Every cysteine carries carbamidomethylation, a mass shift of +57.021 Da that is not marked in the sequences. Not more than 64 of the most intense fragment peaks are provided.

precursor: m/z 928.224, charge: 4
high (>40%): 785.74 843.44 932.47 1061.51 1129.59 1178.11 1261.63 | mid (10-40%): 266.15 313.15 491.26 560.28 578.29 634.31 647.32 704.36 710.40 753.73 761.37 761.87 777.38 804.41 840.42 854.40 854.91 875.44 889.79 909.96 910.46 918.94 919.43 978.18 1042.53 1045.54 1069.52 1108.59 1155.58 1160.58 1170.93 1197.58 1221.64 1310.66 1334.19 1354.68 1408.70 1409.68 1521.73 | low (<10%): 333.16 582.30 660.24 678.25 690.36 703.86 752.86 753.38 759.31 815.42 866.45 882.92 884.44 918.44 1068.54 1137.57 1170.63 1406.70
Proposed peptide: AQPPAPQSPPAPQSPPAGTLSGLSQTHPSQQHVGLSR via the M+1 peak
Match probability: 90%
Formula: C160H254N50O52 | Bond coverage: 11 of 36 | Source protein: Latent-transforming growth factor beta-binding protein 2 (LTBP2, Q14767) | Protein positions: 260-296 | Organism: Homo sapiens
Annotated peaks: y_7+++ 266.15; y_10+ 1108.59; y_16++ 866.45; y_17++ 909.96; y_20++ 1045.54; y_22++ 1129.59; y_23++ 1178.11; y_23+++ 785.74; y_24++ 1221.64; y_26++ 1334.19; y_26+++ 889.79; y_29+++ 978.18; b_7+ 690.36; b_8+ 777.38; b_11+ 1042.53; b_14+ 1354.68; PQS internal 313.15; PPAPQ internal 491.26; PPAPQS internal 578.29; y_17++ iso1 910.46

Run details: In terms of species, the sample is from Homo sapiens. Sample conditions: material: lung tissue; clinical group: lung adenocarcinoma tumor; method: nanoLC-MS/MS, Q Exactive Plus, data-dependent, label-free. Digestion of the proteins employed trypsin. Which fragmentation method? HCD.